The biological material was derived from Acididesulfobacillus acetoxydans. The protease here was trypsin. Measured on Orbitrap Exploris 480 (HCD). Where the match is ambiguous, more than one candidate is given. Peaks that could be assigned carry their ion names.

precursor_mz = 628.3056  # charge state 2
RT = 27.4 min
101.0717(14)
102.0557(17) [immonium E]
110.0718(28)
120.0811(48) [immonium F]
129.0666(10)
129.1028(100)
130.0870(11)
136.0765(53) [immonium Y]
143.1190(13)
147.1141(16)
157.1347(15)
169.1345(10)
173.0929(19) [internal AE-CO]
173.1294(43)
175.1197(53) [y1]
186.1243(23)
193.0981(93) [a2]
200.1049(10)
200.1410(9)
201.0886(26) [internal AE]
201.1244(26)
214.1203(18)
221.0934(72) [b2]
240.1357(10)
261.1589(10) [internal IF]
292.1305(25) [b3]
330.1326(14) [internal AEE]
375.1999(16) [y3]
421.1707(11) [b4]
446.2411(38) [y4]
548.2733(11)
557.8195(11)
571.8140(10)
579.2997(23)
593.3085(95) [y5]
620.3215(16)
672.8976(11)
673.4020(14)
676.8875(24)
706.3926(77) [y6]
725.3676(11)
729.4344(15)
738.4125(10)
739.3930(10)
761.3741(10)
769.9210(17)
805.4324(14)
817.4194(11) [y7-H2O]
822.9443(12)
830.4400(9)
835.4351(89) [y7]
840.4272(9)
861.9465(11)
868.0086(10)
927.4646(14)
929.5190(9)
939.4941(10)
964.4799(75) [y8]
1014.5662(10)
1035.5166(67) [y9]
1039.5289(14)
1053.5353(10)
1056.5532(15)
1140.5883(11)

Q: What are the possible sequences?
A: GYAEEIFAAER
ID confidence: 0.99